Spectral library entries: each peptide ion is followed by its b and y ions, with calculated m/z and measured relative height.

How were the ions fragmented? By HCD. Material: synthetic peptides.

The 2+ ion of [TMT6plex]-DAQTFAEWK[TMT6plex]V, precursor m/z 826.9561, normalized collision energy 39
345.20 (100) <b1>, 416.23 (49) <b2>, 475.34 (43) <y2>,
544.29 (59) <b3>, 645.34 (44) <b4>, 661.42 (51) <y3>,
768.42 (16) <b9++>, 790.47 (21) <y4>, 792.41 (39) <b5>,
861.50 (22) <y5>, 863.45 (45) <b6>, 992.49 (50) <b7>,
1008.57 (18) <y6>, 1109.62 (14) <y7>, 1178.57 (11) <b8>,
1237.68 (6) <y8>, 1308.71 (5) <y9>

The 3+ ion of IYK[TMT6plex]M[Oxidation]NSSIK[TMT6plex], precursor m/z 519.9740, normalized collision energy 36
245.18 (1) <y2++>, 277.15 (9) <b2>, 317.71 (18) <b3++>,
376.28 (100) <y1>, 391.23 (6) <b4++>, 448.25 (2) <b5++>,
489.36 (54) <y2>, 491.77 (5) <b6++>, 576.39 (80) <y3>,
634.41 (21) <b3>, 641.38 (22) <y7++>, 663.42 (46) <y4>,
722.92 (7) <y8++>, 777.47 (20) <y5>, 781.45 (4) <b4>,
924.50 (2) <y6>

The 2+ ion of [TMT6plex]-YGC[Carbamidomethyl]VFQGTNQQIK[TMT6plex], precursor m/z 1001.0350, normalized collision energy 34
376.28 (100) <y1>, 393.23 (35) <b1>, 450.26 (11) <b2>,
489.36 (37) <y2>, 610.29 (42) <b3>, 617.42 (29) <y3>,
709.35 (51) <b4>, 745.48 (16) <y4>, 856.42 (35) <b5>,
859.52 (17) <y5>, 960.57 (10) <y6>, 984.48 (42) <b6>,
1017.59 (47) <y7>, 1041.50 (11) <b7>, 1142.55 (13) <b8>,
1145.65 (18) <y8>, 1256.59 (12) <b9>, 1292.72 (30) <y9>,
1384.65 (10) <b10>, 1391.78 (7) <y10>, 1512.71 (12) <b11>,
1608.84 (9) <y12>, 1625.79 (9) <b12>

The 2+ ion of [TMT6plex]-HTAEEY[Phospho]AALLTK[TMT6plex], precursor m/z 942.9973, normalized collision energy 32
367.23 (49) <b1>, 376.28 (100) <y1>, 468.28 (23) <b2>,
477.32 (38) <y2>, 539.31 (16) <b3>, 590.41 (38) <y3>,
668.36 (21) <b4>, 703.49 (19) <y4>, 774.53 (14) <y5>,
797.40 (17) <b5>, 845.57 (10) <y6>, 1040.43 (9) <b6>,
1182.50 (15) <b8>, 1295.59 (17) <b9>, 1408.67 (15) <b10>,
1417.72 (18) <y10>, 1518.77 (24) <y11>

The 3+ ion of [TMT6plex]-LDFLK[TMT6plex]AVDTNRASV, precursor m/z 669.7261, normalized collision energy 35
118.09 (4) <y1>, 205.12 (15) <y2>, 343.25 (19) <b1>,
458.28 (54) <b2>, 538.35 (31) <b5++>, 573.87 (31) <b6++>,
605.35 (8) <b3>, 623.40 (31) <b7++>, 645.37 (12) <y10++>,
647.35 (73) <y6>, 680.92 (100) <b8++>, 701.91 (8) <y11++>,
718.43 (4) <b4>, 731.44 (8) <b9++>, 762.37 (8) <y7>,
775.45 (35) <y12++>, 788.46 (8) <b10++>, 832.96 (12) <y13++>,
861.44 (4) <y8>, 932.48 (8) <y9>

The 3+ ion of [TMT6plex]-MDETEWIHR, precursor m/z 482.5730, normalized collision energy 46
156.59 (5) <y2++>, 175.12 (57) <y1>, 312.18 (31) <y2>,
361.21 (21) <b1>, 425.26 (25) <y3>, 476.24 (100) <b2>,
605.28 (34) <b3>, 611.34 (14) <y4>, 706.33 (10) <b4>,
740.38 (3) <y5>, 835.37 (5) <b5>

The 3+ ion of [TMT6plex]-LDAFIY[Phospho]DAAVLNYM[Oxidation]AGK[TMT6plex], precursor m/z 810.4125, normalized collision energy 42
343.25 (13) <b1>, 376.28 (22) <y1>, 433.30 (43) <y2>,
458.28 (28) <b2>, 504.33 (53) <y3>, 529.32 (30) <b3>,
651.37 (9) <y4>, 676.39 (100) <b4>, 789.47 (66) <b5>,
814.43 (3) <y5>, 928.48 (5) <y6>, 1032.50 (7) <b6>,
1147.53 (32) <b7>, 1218.56 (14) <b8>, 1289.60 (12) <b9>

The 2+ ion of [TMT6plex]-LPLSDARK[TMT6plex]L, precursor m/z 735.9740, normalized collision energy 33
343.25 (100) <b1>, 358.75 (7) <y4++>, 440.31 (1) <b2>,
459.78 (1) <y6++>, 489.36 (4) <y2>, 491.80 (2) <b7++>,
553.39 (3) <b3>, 564.85 (28) <y8++>, 640.42 (2) <b4>,
645.46 (1) <y3>, 670.43 (7) <b8++>, 716.50 (60) <y4>,
755.45 (43) <b5>, 831.52 (2) <y5>, 918.56 (2) <y6>,
982.59 (1) <b7>, 1128.69 (65) <y8>

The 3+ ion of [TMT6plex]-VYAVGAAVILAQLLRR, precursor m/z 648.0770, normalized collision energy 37
175.12 (91) <y1>, 329.24 (36) <b1>, 491.83 (18) <y8++>,
492.30 (9) <b2>, 557.39 (9) <y4>, 563.34 (27) <b3>,
640.91 (9) <y12++>, 662.41 (18) <b4>, 690.45 (18) <y13++>,
719.43 (36) <b5>, 725.96 (18) <y14++>, 756.48 (18) <y6>,
790.47 (45) <b6>, 807.50 (91) <y15++>, 861.50 (100) <b7>,
869.57 (9) <y7>, 884.56 (45) <b15++>, 960.57 (55) <b8>,
982.65 (9) <y8>, 1073.66 (18) <b9>

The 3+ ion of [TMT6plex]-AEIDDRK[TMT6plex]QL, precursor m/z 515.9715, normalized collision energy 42
132.10 (4) <y1>, 301.21 (24) <b1>, 387.26 (34) <y4++>,
430.25 (57) <b2>, 444.78 (100) <y5++>, 465.25 (4) <b6++>,
502.29 (5) <y6++>, 543.33 (18) <b3>, 558.83 (5) <y7++>,
617.42 (12) <y3>, 623.35 (4) <y8++>, 643.88 (2) <b7++>,
658.36 (70) <b4>, 773.39 (14) <b5>, 929.49 (2) <b6>

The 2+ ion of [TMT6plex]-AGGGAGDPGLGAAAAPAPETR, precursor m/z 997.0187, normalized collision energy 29
175.12 (4) <y1>, 276.17 (10) <y2>, 301.21 (8) <b1>,
358.23 (3) <b2>, 415.25 (3) <b3>, 472.27 (3) <b4>,
502.26 (5) <y4>, 543.31 (4) <b5>, 600.33 (3) <b6>,
670.35 (12) <y6>, 715.36 (100) <b7>, 741.39 (5) <y7>,
812.41 (4) <b8>, 869.43 (2) <b9>, 883.46 (3) <y9>,
954.50 (3) <y10>, 982.52 (4) <b10>, 1011.52 (6) <y11>,
1039.54 (2) <b11>, 1110.57 (3) <b12>, 1124.61 (1) <y12>,
1181.61 (4) <b13>, 1252.65 (5) <b14>, 1278.68 (89) <y14>,
1323.69 (8) <b15>, 1393.71 (1) <y15>, 1450.73 (2) <y16>,
1491.78 (2) <b17>, 1635.81 (1) <y19>, 1692.83 (3) <y20>,
1717.87 (2) <b19>

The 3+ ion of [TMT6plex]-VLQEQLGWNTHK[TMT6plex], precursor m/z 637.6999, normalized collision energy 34
257.17 (33) <y2++>, 307.69 (20) <y3++>, 329.24 (15) <b1>,
364.72 (20) <y4++>, 376.28 (100) <y1>, 442.32 (20) <b2>,
457.76 (15) <y5++>, 486.27 (16) <y6++>, 513.33 (55) <y2>,
542.81 (7) <y7++>, 570.38 (28) <b3>, 614.38 (40) <y3>,
699.42 (25) <b4>, 728.43 (71) <y4>, 768.41 (17) <b11++>,
791.93 (3) <y11++>, 827.48 (39) <b5>, 914.50 (8) <y5>,
940.57 (18) <b6>, 971.53 (16) <y6>, 997.59 (32) <b7>,
1084.61 (2) <y7>, 1183.67 (5) <b8>